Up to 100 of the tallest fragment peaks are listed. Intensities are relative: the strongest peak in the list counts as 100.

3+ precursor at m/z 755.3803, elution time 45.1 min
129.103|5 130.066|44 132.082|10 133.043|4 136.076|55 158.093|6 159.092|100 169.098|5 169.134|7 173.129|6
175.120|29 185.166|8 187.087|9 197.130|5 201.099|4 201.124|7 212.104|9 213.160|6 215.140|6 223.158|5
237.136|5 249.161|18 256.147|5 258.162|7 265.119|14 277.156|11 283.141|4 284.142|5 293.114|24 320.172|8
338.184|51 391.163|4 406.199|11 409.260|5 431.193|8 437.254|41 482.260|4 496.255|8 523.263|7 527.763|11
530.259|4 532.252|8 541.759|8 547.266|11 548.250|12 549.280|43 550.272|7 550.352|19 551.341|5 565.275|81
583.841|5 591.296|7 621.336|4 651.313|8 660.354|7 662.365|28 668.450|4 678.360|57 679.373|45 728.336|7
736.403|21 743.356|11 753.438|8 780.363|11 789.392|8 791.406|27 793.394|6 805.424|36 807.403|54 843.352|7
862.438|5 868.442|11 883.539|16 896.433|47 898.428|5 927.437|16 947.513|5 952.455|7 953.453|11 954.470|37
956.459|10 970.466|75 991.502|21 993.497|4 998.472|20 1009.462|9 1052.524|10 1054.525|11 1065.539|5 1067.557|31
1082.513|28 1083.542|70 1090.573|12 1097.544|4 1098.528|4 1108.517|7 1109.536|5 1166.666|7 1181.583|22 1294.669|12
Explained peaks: 175.120 -> y1 +R; 565.275 -> y4 +P(ox)NY; 283.141 -> y4++; 678.360 -> y5 +L; 807.403 -> y6 +E; 970.466 -> y7 +Y; 1083.542 -> y8 +L; 201.124 -> b2 +SL; 338.184 -> b3 +H; 437.254 -> b4 +V; 736.403 -> b7 +LEG; 896.433 -> b8 +C(cam); 1082.513 -> b9 +W; 541.759 -> b9++; 1181.583 -> b10 +V; 591.296 -> b10++; 1294.669 -> b11 +L; 158.093 -> y1-NH3; 547.266 -> y4-H2O; 548.250 -> y4-NH3; 789.392 -> y6-H2O; 952.455 -> y7-H2O; 1065.539 -> y8-H2O; 320.172 -> b3-H2O; 173.129 -> a2; 409.260 -> a4; 868.442 -> a8; 1054.525 -> a9; 185.166 -> internal VL-CO; 213.160 -> internal VL; 237.136 -> internal HV; 249.161 -> internal LY-CO; 265.119 -> internal YE-CO; 277.156 -> internal LY; 293.114 -> internal YE; 391.163 -> internal P(ox)NY; 406.199 -> internal LYE; 133.043 -> immonium C(cam); 136.076 -> immonium Y; 159.092 -> immonium W
First choice: SLHVLEGC(cam)WVLYELP(ox)NYR
Chance of being right: 35%

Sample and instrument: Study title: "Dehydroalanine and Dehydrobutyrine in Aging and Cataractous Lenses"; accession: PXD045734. Taxon: Homo sapiens. Experimental condition: material: lens fiber cells; extract: urea-insoluble fraction. Protease used: trypsin. Data were collected with HCD fragmentation on Q Exactive.